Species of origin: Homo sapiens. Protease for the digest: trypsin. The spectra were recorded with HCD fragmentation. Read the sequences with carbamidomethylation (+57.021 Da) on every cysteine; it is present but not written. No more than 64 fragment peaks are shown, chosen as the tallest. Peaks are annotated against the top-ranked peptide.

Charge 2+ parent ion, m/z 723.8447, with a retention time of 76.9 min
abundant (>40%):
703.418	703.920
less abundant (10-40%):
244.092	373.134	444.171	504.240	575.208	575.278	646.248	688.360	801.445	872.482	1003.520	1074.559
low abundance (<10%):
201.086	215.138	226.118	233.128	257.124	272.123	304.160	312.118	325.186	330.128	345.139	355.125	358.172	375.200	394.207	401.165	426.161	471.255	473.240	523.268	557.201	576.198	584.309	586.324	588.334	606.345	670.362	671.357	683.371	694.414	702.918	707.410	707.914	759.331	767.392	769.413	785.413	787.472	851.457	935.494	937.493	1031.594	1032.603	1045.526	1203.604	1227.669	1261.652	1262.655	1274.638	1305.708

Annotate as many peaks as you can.
304.160 y2 +ER; 375.200 y3 +A; 504.240 y4 +E; 575.278 y5 +A; 688.360 y6 +L; 801.445 y7 +L; 872.482 y8 +A; 1003.520 y9 +M; 1074.559 y10 +A; 1203.604 y11 +E; 1274.638 y12 +A; 244.092 b2 +[Carbamyl]-EA; 373.134 b3 +E; 444.171 b4 +A; 575.208 b5 +M; 646.248 b6 +A; 759.331 b7 +L; 358.172 y3-17; 355.125 b3-18; 426.161 b4-18; 557.201 b5-18; 345.139 a3; 201.086 internal AE; 272.123 internal AEA; 312.118 internal EAE-18; 330.128 internal EAE; 401.165 internal AEAE

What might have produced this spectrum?
[Carbamyl]-EAEAMALLAEAER, probability 99%

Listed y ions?
y2, y3, y4, y5, y6, y7, y8, y9, y10, y11 and y12.

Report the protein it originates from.
Alpha-soluble NSF attachment protein (NAPA, P54920), residues 7 to 19.

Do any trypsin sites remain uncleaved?
Missed cleavages: none.

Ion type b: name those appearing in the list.
b2, b3, b4, b5, b6 and b7.